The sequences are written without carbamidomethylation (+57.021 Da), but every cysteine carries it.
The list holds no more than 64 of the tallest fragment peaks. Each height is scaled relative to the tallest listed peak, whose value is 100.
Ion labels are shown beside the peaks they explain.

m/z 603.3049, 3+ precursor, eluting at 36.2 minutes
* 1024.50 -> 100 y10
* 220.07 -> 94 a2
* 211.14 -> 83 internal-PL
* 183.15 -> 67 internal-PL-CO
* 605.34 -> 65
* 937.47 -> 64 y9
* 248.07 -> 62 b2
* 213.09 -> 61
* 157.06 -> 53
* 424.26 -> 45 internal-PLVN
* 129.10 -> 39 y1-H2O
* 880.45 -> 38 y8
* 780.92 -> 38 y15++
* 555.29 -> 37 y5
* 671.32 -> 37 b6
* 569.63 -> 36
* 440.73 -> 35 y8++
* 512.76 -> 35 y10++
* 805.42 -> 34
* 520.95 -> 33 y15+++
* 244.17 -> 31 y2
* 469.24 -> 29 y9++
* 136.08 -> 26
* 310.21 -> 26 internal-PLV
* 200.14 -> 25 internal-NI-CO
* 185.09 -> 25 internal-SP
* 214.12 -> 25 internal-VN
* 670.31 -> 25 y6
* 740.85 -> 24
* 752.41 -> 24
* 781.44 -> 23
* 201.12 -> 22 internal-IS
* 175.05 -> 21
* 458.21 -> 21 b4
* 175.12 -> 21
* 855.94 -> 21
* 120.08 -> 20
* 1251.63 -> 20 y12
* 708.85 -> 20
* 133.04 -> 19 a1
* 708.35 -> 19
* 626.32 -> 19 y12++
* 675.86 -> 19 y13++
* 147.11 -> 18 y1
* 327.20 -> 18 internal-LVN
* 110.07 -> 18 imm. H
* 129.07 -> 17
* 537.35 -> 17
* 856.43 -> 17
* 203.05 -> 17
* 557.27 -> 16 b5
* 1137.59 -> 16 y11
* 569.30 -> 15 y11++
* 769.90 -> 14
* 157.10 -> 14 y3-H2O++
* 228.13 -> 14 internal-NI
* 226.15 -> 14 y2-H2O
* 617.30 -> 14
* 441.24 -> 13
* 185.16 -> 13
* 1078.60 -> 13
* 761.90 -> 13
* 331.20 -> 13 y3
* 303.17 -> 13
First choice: CSPLVNISGPLDHSSPK - 99%
Molecular formula: C77H126N22O26S | Precursor mass error: -0.3 ppm | Share of listed intensity explained: 67%

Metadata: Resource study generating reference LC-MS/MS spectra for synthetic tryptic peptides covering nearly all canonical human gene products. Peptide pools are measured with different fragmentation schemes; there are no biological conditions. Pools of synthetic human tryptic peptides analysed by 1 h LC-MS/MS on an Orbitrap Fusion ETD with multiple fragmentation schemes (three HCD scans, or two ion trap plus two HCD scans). Sample conditions: run type: standard. Fragmentation | HCD. Source: synthetic peptides.